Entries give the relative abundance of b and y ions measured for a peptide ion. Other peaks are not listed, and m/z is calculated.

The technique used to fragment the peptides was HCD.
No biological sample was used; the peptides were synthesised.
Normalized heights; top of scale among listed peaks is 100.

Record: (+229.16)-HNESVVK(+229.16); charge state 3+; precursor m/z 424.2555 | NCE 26
238.176 3 y2++
241.140 15 b2++
305.661 50 b3++
349.177 65 b4++
367.229 9 b1+
376.276 65 y1+
398.711 11 b5++
475.344 100 y2+
481.272 4 b2+
574.413 21 y3+
610.315 5 b3+
661.445 18 y4+
697.347 21 b4+
796.415 11 b5+

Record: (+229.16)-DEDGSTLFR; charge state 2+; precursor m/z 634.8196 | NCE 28
175.119 61 y1+
322.187 6 y2+
345.197 22 b1+
435.271 3 y3+
474.240 16 b2+
536.319 2 y4+
589.267 100 b3+
646.288 5 b4+
680.373 96 y6+
733.320 7 b5+
795.400 12 y7+
834.368 25 b6+
924.442 16 y8+
947.452 29 b7+
1094.520 15 b8+

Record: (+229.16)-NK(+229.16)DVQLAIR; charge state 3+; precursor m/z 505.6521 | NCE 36
175.119 69 y1+
288.203 3 y2+
344.213 7 b1+
351.239 6 b2++
359.240 6 y3+
408.753 100 b3++
458.287 28 b4++
472.324 11 y4+
522.316 93 b5++
578.858 68 b6++
586.372 10 y8++
600.383 21 y5+
614.377 86 b7++
670.919 25 b8++
699.451 46 y6+
701.471 3 b2+
814.478 9 y7+
816.498 2 b3+
915.566 2 b4+
1043.625 3 b5+
1156.709 1 b6+
1227.746 2 b7+

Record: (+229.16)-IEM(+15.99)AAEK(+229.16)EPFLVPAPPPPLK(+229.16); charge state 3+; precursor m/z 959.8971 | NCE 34
293.710 3 y3++
342.236 26 y4++
343.254 8 b1+
376.276 12 y1+
390.763 20 y5++
439.289 82 y6++
472.297 6 b2+
489.360 2 y2+
523.334 4 y8++
572.868 2 y9++
586.413 10 y3+
619.332 1 b3+
624.357 2 b7++
683.465 45 y4+
688.878 21 b8++
690.369 2 b4+
737.405 3 b9++
761.406 1 b5+
780.518 38 y5+
810.939 27 b10++
867.481 63 b11++
877.571 100 y6+
890.449 2 b6+
917.015 81 b12++
948.608 7 y7+
965.542 2 b13++
994.621 1 y14++
1001.060 17 b14++
1045.661 32 y8+
1144.729 5 y9+
1247.707 1 b7+
1376.750 2 b8+
1501.934 1 y12+
1833.023 1 b12+

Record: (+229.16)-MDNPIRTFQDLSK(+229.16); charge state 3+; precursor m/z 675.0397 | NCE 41
361.211 16 b1+
376.276 48 y1+
463.308 39 y2+
476.238 86 b2+
478.763 6 b6++
529.287 1 b7++
534.300 2 y7++
576.392 53 y3+
590.281 100 b3+
602.821 2 b8++
612.351 3 y8++
666.850 5 b9++
687.333 10 b4+
691.419 24 y4+
717.419 8 y10++
724.364 32 b10++
774.441 23 y11++
780.906 2 b11++
800.417 14 b5+
819.477 12 y5+
824.422 4 b12++
831.954 4 y12++
966.546 9 y6+
1067.593 9 y7+
1204.635 1 b8+
1447.720 4 b10+

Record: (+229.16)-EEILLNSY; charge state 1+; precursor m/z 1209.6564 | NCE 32
359.213 13 b1+
488.255 65 b2+
601.339 81 b3+
714.424 100 b4+
827.508 47 b5+
941.551 25 b6+
1028.583 8 b7+

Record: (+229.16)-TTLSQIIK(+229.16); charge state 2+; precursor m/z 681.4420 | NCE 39
331.218 42 b1+
376.276 100 y1+
432.266 45 b2+
489.360 59 y2+
545.350 37 b3+
602.444 30 y3+
632.382 30 b4+
730.502 15 y4+
760.440 63 b5+
817.534 36 y5+
873.524 44 b6+
930.619 12 y6+
986.608 18 b7+
1031.666 15 y7+

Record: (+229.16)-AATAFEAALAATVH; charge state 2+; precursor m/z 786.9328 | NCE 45
156.077 100 y1+
255.145 9 y2+
301.207 17 b1+
356.193 2 y3+
372.244 15 b2+
473.292 24 b3+
544.329 62 b4+
691.398 37 b5+
820.440 43 b6+
891.477 26 b7+
962.514 21 b8+
1075.599 2 b9+
1146.636 1 b10+

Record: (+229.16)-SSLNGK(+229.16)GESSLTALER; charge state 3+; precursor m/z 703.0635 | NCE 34
175.119 5 y1+
523.324 1 b6++
616.356 2 b8++
688.383 2 b5+
703.388 100 b10++
810.454 1 b12++
845.972 1 b13++
967.036 2 b15++

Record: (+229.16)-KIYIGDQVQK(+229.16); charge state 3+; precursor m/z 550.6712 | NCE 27
376.276 36 y1+
460.276 14 b6++
471.349 21 b2+
504.334 100 y2+
524.305 21 b7++
573.840 21 b8++
603.403 29 y3+
634.413 43 b3+
747.497 21 b4+
804.518 7 b5+
903.510 7 y6+
919.545 7 b6+

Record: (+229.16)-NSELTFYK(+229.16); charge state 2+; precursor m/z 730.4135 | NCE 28
344.213 95 b1+
376.276 89 y1+
431.245 39 b2+
539.339 70 y2+
560.288 100 b3+
673.372 66 b4+
686.407 61 y3+
774.419 56 b5+
787.455 77 y4+
900.539 46 y5+
921.488 41 b6+
1029.582 14 y6+
1084.551 23 b7+
1116.614 42 y7+

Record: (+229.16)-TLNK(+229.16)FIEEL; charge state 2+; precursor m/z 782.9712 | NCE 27
331.218 11 b1+
390.187 2 y3+
444.302 9 b2+
458.305 13 b4++
531.839 24 b5++
558.345 3 b3+
588.381 62 b6++
652.903 82 b7++
717.424 100 b8++
915.603 1 b4+
1007.597 2 y6+
1121.640 5 y7+
1175.755 2 b6+
1234.724 5 y8+

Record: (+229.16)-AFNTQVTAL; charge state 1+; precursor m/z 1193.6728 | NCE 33
301.207 30 b1+
448.276 27 b2+
562.319 38 b3+
663.366 36 b4+
746.404 2 y7+
791.425 100 b5+
890.493 57 b6+
991.541 31 b7+
1062.578 15 b8+